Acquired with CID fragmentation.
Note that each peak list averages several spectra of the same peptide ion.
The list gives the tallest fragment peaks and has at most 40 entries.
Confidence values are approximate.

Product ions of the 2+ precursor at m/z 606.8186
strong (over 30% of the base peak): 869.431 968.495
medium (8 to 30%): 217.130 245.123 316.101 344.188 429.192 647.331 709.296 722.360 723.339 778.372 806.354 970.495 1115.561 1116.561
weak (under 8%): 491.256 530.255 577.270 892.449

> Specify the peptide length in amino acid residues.
Residue count: 10.

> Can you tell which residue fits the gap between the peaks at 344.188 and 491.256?
The gap amounts to 147.068; the matching residue is phenylalanine (F) at residue mass 147.068.

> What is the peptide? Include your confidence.
PFVFN[+0.9840]AEIFK 0.99

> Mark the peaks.
217.130 (a(2)+), 245.123 (b(2)+), 344.188 (b(3)+), 429.192 (internal-N[+0.9840]AEI), 491.256 (b(4)+), 722.360 (y(6)+), 778.372 (a(7)+), 806.354 (b(7)+), 869.431 (y(7)+), 968.495 (y(8)+), 1115.561 (y(9)+)

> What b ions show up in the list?
b2, b3, b4 and b7.

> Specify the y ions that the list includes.
y6, y7, y8 and y9.